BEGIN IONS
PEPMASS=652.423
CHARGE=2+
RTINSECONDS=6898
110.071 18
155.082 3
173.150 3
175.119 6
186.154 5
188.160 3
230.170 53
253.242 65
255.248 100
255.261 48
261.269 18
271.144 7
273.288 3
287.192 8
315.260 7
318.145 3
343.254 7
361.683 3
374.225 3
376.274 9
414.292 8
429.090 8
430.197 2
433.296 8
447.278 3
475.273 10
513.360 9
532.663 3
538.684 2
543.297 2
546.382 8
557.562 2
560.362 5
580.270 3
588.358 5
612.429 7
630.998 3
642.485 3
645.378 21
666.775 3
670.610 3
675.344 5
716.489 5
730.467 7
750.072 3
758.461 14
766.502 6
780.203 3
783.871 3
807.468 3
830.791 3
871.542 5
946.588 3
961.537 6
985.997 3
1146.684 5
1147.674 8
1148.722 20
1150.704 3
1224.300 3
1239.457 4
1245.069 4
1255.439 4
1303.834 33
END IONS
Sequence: [+229.1629]-GSTLGLLGK[+229.1629] (99%)
Mods: a TMT 6/10/11-plex tag on the N-terminus and a TMT 6/10/11-plex tag on K9; Elemental formula: C53[13C]8H108N12[15N]2O16; Calculated monoisotopic mass: 1302.8277 Da; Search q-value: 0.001; Stretches of unproven order: none
Interpreted peaks: 230.170 (tag ion), 287.192 (b1), 374.225 (b2), 376.274 (y1), 433.296 (y2), 447.278 (a3), 475.273 (b3), 546.382 (y3), 560.362 (a4), 588.358 (b4), 645.378 (b5), 716.489 (y5), 730.467 (a6), 758.461 (b6), 871.542 (b7), 1303.834 (precursor)

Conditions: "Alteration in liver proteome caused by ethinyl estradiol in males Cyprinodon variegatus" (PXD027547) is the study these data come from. The biological material was derived from Cyprinodon variegatus. Sample details: run type: fraction series; material: liver; sex: male; TMT mix: 5 ethinyl estradiol 100 ng/L pools and 5 solvent control (DMSO) pools; time: 7 days exposure. Digest: trypsin. Acquisition was done on LTQ Orbitrap Elite.